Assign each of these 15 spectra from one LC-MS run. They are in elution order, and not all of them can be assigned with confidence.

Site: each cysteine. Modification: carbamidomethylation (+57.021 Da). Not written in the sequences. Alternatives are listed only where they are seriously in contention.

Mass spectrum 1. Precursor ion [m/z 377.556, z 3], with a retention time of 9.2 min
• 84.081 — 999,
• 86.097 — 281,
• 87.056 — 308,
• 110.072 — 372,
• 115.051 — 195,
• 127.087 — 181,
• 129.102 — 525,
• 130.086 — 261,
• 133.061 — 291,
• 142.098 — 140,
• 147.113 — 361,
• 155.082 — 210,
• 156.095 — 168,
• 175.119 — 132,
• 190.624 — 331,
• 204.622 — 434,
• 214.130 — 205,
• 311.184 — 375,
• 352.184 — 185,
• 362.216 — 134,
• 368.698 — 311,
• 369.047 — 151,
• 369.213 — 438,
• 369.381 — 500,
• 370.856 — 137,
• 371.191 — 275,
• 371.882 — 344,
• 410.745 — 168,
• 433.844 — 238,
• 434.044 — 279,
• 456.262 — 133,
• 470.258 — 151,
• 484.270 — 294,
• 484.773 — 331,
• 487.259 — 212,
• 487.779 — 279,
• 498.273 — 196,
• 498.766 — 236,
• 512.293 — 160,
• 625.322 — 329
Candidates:
1. RGPPPPPR[+14.0157]SR | firm, 98%
Cleavages seen: 5 of 9; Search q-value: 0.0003; Species: Homo sapiens
Peak labels: 175.119 [y(1)], 362.216 [y(6)++], 410.745 [y(7)++], 487.779 [y(9)++], 214.130 [b(2)], 311.184 [b(3)], 156.095 [b(3)++], 204.622 [b(4)++], 512.293 [y(4)-NH3], 470.258 [b(9)-NH3++], 371.882 [p-NH3+++]

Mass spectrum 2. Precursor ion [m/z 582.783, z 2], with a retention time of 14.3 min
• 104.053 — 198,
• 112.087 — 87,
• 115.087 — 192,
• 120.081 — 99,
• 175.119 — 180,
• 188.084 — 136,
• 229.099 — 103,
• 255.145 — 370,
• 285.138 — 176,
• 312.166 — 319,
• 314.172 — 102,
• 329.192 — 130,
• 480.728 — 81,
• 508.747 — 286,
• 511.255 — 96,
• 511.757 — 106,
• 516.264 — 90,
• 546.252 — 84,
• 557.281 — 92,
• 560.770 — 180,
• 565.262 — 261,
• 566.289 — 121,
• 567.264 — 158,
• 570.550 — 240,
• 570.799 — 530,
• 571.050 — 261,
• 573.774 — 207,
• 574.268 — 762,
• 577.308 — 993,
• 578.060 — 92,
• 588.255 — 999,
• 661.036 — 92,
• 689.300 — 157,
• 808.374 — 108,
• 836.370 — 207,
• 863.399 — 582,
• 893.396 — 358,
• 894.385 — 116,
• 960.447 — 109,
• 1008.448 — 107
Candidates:
1. MR[+14.0157]GNDTFGPR | firm, 99%
Cleavages seen: 6 of 9; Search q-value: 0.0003; Species: Homo sapiens
Peak labels: 175.119 [y(1)], 329.192 [y(3)], 577.308 [y(5)], 863.399 [y(8)], 588.255 [b(5)], 689.300 [b(6)], 836.370 [b(7)], 893.396 [b(8)], 255.145 [y(2)-NH3], 312.166 [y(3)-NH3], 508.747 [y(9)-NH3++], 285.138 [b(2)-NH3], 808.374 [a(7)], 573.774 [p-H2O++], 574.268 [p-NH3++], 104.053 [imm. M], 112.087 [imm. R-NH3], 120.081 [imm. F]

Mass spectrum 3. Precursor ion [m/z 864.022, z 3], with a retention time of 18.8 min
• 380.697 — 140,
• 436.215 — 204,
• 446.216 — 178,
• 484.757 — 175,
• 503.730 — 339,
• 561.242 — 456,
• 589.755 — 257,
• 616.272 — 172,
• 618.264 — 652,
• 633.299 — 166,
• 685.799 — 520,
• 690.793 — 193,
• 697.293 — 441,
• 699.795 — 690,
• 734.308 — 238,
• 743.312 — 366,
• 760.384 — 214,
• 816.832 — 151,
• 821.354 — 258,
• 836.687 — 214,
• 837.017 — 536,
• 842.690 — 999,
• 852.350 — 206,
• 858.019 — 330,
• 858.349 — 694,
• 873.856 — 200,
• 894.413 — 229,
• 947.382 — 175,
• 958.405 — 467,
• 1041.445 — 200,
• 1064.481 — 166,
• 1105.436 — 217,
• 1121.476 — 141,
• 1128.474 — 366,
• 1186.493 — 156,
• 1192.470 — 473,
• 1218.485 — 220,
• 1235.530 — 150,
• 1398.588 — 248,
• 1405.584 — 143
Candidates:
1. GPPSR[+14.0157]GGHMDDGGYSM[+15.9949]NFNM[+15.9949]SSSR | firm, 99%
Cleavages seen: 13 of 23; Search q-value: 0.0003
Peak labels: 436.215 [y(4)], 697.293 [y(6)], 958.405 [y(8)], 1105.436 [y(9)], 1192.470 [y(10)], 1218.485 [y(22)++], 760.384 [b(8)], 380.697 [b(8)++], 446.216 [b(9)++], 503.730 [b(10)++], 1121.476 [b(11)], 561.242 [b(11)++], 589.755 [b(12)++], 1235.530 [b(13)], 618.264 [b(13)++], 1398.588 [b(14)], 699.795 [b(14)++], 743.312 [b(15)++], 816.832 [b(16)++], 873.856 [b(17)++], 947.382 [b(18)++], 633.299 [y(6)-CH4SO], 1041.445 [y(9)-CH4SO], 1128.474 [y(10)-CH4SO], 1405.584 [y(13)-CH4SO], 1186.493 [y(22)-CH4SO++], 690.793 [b(14)-H2O++], 734.308 [b(15)-H2O++], 842.690 [p-CH4SO+++], 858.019 [p-H2O+++], 858.349 [p-NH3+++]

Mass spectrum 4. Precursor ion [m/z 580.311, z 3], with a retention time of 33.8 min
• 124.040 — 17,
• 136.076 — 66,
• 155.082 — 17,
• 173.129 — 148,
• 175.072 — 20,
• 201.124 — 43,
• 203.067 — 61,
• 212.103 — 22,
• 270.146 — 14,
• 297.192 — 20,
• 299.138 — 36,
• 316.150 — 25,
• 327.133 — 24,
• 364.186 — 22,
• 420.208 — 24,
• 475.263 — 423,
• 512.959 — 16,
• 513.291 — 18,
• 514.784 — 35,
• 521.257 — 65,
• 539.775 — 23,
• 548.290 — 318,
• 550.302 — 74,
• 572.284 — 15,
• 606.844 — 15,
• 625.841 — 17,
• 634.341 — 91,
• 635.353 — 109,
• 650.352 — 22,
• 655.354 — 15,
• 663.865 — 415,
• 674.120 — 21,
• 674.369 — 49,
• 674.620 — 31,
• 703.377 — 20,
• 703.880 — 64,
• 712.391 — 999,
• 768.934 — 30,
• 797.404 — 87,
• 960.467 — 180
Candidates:
1. SDLPGGLAGPR[+14.0157]GGLNTSR | fair, 80%
2. SDLPGGLAGPRGGLNTSR[+14.0157] | speculative, 10%
The peaks do not settle the modification site.
Species: Homo sapiens
Peak labels, taking the likeliest candidate: 514.784 [y(10)++], 550.302 [y(11)++], 606.844 [y(12)++], 635.353 [y(13)++], 663.865 [y(14)++], 712.391 [y(15)++], 475.263 [y(15)+++], 768.934 [y(16)++], 512.959 [y(16)+++], 203.067 [b(2)], 316.150 [b(3)], 655.354 [y(14)-NH3++], 703.880 [y(15)-NH3++], 175.072 [a(2)], 155.082 [int. PG], 212.103 [int. PGG], 513.291 [y(16)+++ iso1]
Looks chimeric with: SIYYITGESK/2 at m/z 580.80, with 201.124 [b(2)], 364.186 [b(3)], 420.208 [y(4)], 521.257 [y(5)], 634.341 [y(6)], 797.404 [y(7)], 960.467 [y(8)]

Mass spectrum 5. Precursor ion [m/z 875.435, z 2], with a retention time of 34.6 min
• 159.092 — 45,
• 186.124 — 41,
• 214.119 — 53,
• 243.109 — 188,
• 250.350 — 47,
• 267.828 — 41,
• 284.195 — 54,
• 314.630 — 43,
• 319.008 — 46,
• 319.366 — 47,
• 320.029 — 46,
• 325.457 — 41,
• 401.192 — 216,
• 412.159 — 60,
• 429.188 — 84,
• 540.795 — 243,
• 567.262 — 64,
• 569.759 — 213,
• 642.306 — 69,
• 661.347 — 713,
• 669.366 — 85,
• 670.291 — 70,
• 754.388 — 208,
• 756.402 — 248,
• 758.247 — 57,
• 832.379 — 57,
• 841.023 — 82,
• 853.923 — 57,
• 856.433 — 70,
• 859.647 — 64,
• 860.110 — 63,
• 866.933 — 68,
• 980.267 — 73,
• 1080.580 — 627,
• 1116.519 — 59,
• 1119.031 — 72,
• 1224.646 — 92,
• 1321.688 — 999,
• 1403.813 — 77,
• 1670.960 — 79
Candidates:
1. AGNWPGSPQVSGPSPAAR[+14.0157] | good, 90%
Cleavages seen: 6 of 17; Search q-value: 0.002; Species: Homo sapiens
Peak labels: 669.366 [y(7)], 756.402 [y(8)], 1080.580 [y(11)], 540.795 [y(11)++], 1224.646 [y(13)], 1321.688 [y(14)], 661.347 [y(14)++], 754.388 [y(15)++], 243.109 [b(3)], 429.188 [b(4)], 670.291 [b(7)], 412.159 [b(4)-NH3], 401.192 [a(4)], 866.933 [p-NH3++], 159.092 [imm. W]

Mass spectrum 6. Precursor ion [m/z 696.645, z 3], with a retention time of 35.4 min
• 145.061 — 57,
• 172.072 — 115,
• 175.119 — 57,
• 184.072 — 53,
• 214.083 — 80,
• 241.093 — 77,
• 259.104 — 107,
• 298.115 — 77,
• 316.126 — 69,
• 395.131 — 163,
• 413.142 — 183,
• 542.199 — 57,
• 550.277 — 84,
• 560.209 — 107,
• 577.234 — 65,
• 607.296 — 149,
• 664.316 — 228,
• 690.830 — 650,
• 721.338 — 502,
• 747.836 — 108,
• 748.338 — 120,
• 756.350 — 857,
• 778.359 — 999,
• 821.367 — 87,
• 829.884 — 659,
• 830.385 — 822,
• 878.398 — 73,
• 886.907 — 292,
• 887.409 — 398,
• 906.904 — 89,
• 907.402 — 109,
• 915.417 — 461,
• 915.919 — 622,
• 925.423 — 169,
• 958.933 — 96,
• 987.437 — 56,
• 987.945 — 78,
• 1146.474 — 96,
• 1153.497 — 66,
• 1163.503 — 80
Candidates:
1. GGGSGNFMGR[+14.0157]GGNFGGGGGNFGR | firm, 99%
Cleavages seen: 14 of 22; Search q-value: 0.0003; Species: Homo sapiens
Peak labels: 175.119 [y(1)], 550.277 [y(5)], 607.296 [y(6)], 664.316 [y(7)], 721.338 [y(8)], 778.359 [y(9)], 925.423 [y(10)], 690.830 [y(15)++], 756.350 [y(16)++], 829.884 [y(17)++], 886.907 [y(18)++], 915.417 [y(19)++], 958.933 [y(20)++], 987.437 [y(21)++], 172.072 [b(3)], 259.104 [b(4)], 316.126 [b(5)], 577.234 [b(7)], 1163.503 [b(13)], 747.836 [y(16)-NH3++], 821.367 [y(17)-NH3++], 878.398 [y(18)-NH3++], 906.904 [y(19)-NH3++], 241.093 [b(4)-H2O], 298.115 [b(5)-H2O], 413.142 [b(6)-NH3], 560.209 [b(7)-NH3], 1146.474 [b(13)-NH3], 145.061 [int. GS], 748.338 [y(16)-NH3++ iso1], 830.385 [y(17)++ iso1], 887.409 [y(18)++ iso1], 907.402 [y(19)-NH3++ iso1], 915.919 [y(19)++ iso1], 987.945 [y(21)++ iso1]

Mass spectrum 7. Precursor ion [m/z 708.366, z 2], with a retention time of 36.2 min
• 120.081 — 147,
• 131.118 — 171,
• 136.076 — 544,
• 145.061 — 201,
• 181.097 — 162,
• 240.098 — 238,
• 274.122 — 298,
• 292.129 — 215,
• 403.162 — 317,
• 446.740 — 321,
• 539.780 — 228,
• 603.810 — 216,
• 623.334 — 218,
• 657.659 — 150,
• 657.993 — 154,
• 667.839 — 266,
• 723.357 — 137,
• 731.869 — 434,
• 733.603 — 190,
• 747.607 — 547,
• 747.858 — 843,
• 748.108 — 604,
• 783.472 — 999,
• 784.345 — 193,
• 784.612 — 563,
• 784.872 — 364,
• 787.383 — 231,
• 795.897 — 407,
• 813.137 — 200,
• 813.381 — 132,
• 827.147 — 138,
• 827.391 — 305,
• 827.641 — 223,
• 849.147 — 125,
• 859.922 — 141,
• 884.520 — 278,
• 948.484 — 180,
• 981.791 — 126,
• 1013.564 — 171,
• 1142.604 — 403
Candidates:
1. LCEETPITSVPR[+14.0157] | good, 90%
Cleavages seen: 4 of 11; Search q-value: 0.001; Species: Homo sapiens
Peak labels: 783.472 [y(7)], 884.520 [y(8)], 1013.564 [y(9)], 1142.604 [y(10)], 274.122 [b(2)], 403.162 [b(3)]

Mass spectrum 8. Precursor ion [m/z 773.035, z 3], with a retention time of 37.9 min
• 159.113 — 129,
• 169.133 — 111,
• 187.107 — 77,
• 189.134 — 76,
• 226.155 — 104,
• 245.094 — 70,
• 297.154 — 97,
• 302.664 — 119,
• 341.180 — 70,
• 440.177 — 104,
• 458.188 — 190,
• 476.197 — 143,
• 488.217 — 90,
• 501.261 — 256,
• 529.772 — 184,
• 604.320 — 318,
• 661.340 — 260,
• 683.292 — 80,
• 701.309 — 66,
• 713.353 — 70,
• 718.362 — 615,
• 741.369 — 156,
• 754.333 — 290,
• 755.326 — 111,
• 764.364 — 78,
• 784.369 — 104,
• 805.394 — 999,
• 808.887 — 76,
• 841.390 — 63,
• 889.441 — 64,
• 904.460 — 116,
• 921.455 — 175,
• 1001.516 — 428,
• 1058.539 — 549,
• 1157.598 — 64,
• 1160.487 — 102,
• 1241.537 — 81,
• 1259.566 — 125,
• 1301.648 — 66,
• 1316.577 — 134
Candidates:
1. TGSETPQAPM[+15.9949]SGVGPVSGGPGGFGR[+14.0157] | firm, 99%
Cleavages seen: 12 of 24; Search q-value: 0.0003; Species: Homo sapiens
Peak labels: 189.134 [y(1)], 604.320 [y(6)], 302.664 [y(6)++], 661.340 [y(7)], 718.362 [y(8)], 805.394 [y(9)], 904.460 [y(10)], 1001.516 [y(11)], 501.261 [y(11)++], 1058.539 [y(12)], 529.772 [y(12)++], 1157.598 [y(13)], 1301.648 [y(15)], 808.887 [y(18)++], 921.455 [y(20)++], 476.197 [b(5)], 701.309 [b(7)], 1160.487 [b(12)], 1259.566 [b(13)], 1316.577 [b(14)], 764.364 [y(17)-H2O++], 458.188 [b(5)-H2O], 683.292 [b(7)-H2O], 754.333 [b(8)-H2O], 755.326 [b(8)-NH3], 1241.537 [b(13)-H2O], 159.113 [int. VS-CO], 187.107 [int. VS], 245.094 [int. PM[+15.9949]], 297.154 [int. PQA], 341.180 [int. GPVS], 488.217 [int. PM[+15.9949]SGV]

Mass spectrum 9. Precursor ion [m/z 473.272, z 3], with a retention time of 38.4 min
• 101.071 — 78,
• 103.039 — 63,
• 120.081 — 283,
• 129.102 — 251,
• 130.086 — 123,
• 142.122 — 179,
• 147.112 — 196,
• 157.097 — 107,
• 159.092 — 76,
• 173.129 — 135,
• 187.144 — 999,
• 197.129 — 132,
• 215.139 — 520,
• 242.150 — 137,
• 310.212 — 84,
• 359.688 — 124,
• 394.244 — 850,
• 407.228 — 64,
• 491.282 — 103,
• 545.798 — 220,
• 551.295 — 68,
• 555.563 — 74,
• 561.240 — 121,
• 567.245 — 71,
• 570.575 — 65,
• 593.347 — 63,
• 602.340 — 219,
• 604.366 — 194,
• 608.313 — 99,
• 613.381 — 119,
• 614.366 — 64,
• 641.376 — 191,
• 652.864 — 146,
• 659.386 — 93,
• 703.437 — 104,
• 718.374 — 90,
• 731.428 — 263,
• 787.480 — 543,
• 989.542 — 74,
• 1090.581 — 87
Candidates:
1. ITLTSDPR[+14.0157]LPYK | firm, 99%
Cleavages seen: 7 of 11; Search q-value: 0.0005; Species: Homo sapiens
Peak labels: 147.112 [y(1)], 407.228 [y(3)], 787.480 [y(6)], 394.244 [y(6)++], 989.542 [y(8)], 1090.581 [y(9)], 545.798 [y(9)++], 602.340 [y(10)++], 652.864 [y(11)++], 215.139 [b(2)], 129.102 [y(1)-H2O], 130.086 [y(1)-NH3], 197.129 [b(2)-H2O], 310.212 [b(3)-H2O], 187.144 [a(2)], 641.376 [int. PR[+14.0157]LPY]

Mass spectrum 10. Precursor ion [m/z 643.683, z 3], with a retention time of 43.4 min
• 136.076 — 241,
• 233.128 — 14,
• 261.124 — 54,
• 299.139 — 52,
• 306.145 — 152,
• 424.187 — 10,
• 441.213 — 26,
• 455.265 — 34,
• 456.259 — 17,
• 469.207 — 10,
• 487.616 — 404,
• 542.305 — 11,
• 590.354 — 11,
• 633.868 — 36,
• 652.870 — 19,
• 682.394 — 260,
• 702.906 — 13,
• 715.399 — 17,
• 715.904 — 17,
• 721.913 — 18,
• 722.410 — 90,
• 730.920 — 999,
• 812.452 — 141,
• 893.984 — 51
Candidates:
1. AAYYPPSQIAQLR[+14.0157]PSPR | good, 90%
Cleavages seen: 7 of 16; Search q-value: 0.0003; Species: Homo sapiens
Peak labels: 456.259 [y(4)], 590.354 [y(10)++], 633.868 [y(11)++], 682.394 [y(12)++], 730.920 [y(13)++], 812.452 [y(14)++], 893.984 [y(15)++], 306.145 [b(3)], 469.207 [b(4)], 721.913 [y(13)-H2O++], 722.410 [y(13)-NH3++], 441.213 [a(4)], 233.128 [int. YP-CO], 261.124 [int. YP], 424.187 [int. YYP], 136.076 [imm. Y]

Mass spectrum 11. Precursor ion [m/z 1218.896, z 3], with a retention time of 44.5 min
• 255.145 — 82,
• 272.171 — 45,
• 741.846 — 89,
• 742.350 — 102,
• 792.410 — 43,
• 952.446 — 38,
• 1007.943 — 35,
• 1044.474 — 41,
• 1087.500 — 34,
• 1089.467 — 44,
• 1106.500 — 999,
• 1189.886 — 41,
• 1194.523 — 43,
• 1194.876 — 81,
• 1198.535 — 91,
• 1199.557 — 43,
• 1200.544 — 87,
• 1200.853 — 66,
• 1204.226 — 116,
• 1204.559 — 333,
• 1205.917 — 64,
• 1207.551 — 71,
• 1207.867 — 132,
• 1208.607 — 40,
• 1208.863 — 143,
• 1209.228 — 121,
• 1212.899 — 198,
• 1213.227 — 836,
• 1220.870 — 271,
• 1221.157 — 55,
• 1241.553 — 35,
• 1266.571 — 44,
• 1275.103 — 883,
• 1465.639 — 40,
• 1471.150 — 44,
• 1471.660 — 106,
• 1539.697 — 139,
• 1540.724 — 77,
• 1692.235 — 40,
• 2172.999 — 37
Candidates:
1. GPANGFR[+14.0157]GGYDGYRPSFSNTPNSGYTQSQFSAPR | tentative, 60%
Peak labels: 272.171 [y(2)], 792.410 [y(7)], 1539.697 [y(14)], 2172.999 [y(20)], 1275.103 [y(23)++], 1471.150 [y(27)++], 1106.500 [b(11)], 741.846 [b(14)++], 1007.943 [b(19)++], 1207.551 [b(23)++], 1692.235 [b(32)++], 255.145 [y(2)-NH3], 1266.571 [y(23)-NH3++], 1089.467 [b(11)-NH3], 1465.639 [b(14)-NH3], 1198.535 [b(23)-H2O++], 1212.899 [p-H2O+++], 1213.227 [p-NH3+++], 742.350 [b(14)++ iso1], 1471.660 [y(27)++ iso1]

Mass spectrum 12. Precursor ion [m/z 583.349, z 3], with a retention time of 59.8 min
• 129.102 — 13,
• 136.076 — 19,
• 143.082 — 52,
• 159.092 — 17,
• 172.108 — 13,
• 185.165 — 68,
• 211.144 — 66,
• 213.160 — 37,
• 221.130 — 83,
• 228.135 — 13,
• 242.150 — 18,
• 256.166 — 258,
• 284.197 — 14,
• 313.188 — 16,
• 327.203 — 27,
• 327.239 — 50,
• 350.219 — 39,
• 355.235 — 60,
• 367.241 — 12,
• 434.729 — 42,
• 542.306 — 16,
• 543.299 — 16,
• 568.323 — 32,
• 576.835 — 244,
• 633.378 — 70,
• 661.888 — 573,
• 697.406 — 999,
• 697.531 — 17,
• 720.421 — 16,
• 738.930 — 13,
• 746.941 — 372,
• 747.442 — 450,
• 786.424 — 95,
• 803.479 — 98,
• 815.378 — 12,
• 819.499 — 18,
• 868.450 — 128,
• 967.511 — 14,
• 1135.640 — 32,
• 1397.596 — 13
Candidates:
1. AALVAGLPLRPFPAAGGR[+14.0157] | good, 90%
Cleavages seen: 8 of 17; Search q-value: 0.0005; Species: Homo sapiens
Peak labels: 542.306 [y(6)], 786.424 [y(8)], 576.835 [y(11)++], 633.378 [y(12)++], 661.888 [y(13)++], 697.406 [y(14)++], 746.941 [y(15)++], 803.479 [y(16)++], 143.082 [b(2)], 256.166 [b(3)], 355.235 [b(4)], 172.108 [y(1)-NH3], 1135.640 [y(11)-NH3], 568.323 [y(11)-NH3++], 327.239 [a(4)], 185.165 [int. LV-CO], 211.144 [int. LP], 213.160 [int. LV], 228.135 [int. VAG], 242.150 [int. AGL], 284.197 [int. ALV], 747.442 [y(15)++ iso1]

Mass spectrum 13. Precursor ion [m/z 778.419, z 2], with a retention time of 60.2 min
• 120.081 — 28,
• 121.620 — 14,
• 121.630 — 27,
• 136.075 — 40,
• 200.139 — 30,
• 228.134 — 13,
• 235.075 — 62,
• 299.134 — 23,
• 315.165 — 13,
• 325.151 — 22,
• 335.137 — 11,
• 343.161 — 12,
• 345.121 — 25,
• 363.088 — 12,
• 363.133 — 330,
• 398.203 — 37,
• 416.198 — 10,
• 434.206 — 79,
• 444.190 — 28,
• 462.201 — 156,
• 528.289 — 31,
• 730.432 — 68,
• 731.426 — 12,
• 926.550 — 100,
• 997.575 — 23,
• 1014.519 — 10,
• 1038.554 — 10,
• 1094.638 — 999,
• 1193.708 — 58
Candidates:
1. M[+15.9949]SQVPAPVPLMSLR[+14.0157] | good, 90%
Cleavages seen: 5 of 13; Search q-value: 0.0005; Species: Homo sapiens
Peak labels: 730.432 [y(6)], 926.550 [y(8)], 1094.638 [y(10)], 1193.708 [y(11)], 235.075 [b(2)], 363.133 [b(3)], 462.201 [b(4)], 299.134 [b(3)-CH4SO], 345.121 [b(3)-H2O], 398.203 [b(4)-CH4SO], 444.190 [b(4)-H2O], 335.137 [a(3)], 434.206 [a(4)], 200.139 [int. QV-CO], 228.134 [int. QV], 315.165 [int. SQV]

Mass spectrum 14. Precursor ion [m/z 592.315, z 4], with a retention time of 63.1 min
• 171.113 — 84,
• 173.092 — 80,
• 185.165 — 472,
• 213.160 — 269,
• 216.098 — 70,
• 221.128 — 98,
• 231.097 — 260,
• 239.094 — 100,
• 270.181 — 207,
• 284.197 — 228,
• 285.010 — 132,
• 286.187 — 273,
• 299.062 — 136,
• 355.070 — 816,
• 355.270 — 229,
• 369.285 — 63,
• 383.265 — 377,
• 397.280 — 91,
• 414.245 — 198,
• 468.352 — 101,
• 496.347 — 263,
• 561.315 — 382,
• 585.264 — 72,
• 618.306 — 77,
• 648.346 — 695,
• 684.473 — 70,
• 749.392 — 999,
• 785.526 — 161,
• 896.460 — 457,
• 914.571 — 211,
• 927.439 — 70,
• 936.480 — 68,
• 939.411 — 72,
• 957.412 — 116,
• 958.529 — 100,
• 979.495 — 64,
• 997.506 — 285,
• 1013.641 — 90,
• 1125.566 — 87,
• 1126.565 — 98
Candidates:
1. VLGIIPSSTGTSQQTFTSFQPR[+14.0157] | firm, 99%
Cleavages seen: 12 of 21; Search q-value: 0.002; Species: Homo sapiens
Peak labels: 286.187 [y(2)], 414.245 [y(3)], 561.315 [y(4)], 648.346 [y(5)], 749.392 [y(6)], 896.460 [y(7)], 997.506 [y(8)], 1125.566 [y(9)], 213.160 [b(2)], 270.181 [b(3)], 383.265 [b(4)], 496.347 [b(5)], 979.495 [y(8)-H2O], 618.306 [y(10)-H2O++], 927.439 [y(17)-NH3++], 185.165 [a(2)], 355.270 [a(4)], 468.352 [a(5)], 171.113 [int. LG], 216.098 [int. SQ], 284.197 [int. LGI], 397.280 [int. LGII], 1126.565 [y(9) iso1]

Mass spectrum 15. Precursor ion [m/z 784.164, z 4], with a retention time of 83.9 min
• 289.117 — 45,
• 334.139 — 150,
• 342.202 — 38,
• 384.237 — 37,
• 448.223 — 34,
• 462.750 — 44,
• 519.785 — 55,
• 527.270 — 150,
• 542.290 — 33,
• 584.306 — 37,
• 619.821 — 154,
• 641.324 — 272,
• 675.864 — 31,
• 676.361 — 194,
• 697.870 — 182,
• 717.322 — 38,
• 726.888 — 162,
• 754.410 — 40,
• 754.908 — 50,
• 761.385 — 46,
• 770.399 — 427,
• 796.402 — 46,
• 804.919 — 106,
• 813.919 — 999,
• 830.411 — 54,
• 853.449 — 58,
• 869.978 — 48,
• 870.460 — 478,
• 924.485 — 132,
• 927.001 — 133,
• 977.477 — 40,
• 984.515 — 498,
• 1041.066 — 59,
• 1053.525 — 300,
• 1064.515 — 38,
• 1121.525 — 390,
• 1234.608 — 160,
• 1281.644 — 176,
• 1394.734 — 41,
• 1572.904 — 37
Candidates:
1. GGLRPGSLDAEIDLLSSTLAELNGGR[+14.0157]GHASR | fair, 75%
2. GGLRPGSLDAEIDLLSSTLAELNGGRGHASR[+14.0157] | speculative, 25%
The peaks do not settle the modification site.
Species: Homo sapiens
Peak labels, taking the likeliest candidate: 527.270 [y(5)], 754.410 [y(7)], 519.785 [y(10)++], 584.306 [y(11)++], 619.821 [y(12)++], 676.361 [y(13)++], 726.888 [y(14)++], 770.399 [y(15)++], 813.919 [y(16)++], 870.460 [y(17)++], 927.001 [y(18)++], 984.515 [y(19)++], 1041.066 [y(20)++], 384.237 [b(4)], 853.449 [b(9)], 924.485 [b(10)], 462.750 [b(10)++], 1053.525 [b(11)], 1281.644 [b(13)], 641.324 [b(13)++], 1394.734 [b(14)], 697.870 [b(14)++], 761.385 [y(15)-H2O++], 804.919 [y(16)-H2O++], 342.202 [int. IDL]

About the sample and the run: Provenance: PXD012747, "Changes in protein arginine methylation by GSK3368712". The sample under study is from Homo sapiens. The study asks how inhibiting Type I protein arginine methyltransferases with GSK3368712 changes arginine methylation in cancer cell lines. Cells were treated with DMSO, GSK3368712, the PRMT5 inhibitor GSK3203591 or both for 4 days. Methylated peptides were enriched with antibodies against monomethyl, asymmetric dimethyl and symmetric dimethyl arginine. Urea lysis, reduction, alkylation, trypsin digestion, C18 desalting; immunoaffinity enrichment (MethylScan) with mono-methyl, asymmetric and symmetric dimethyl arginine motif antibodies; STAGE tip cleanup, secondary trypsin digest; label-free LC-MS/MS on Orbitrap Fusion Lumos. Proteins were digested with trypsin. The experiment used HCD for fragmentation.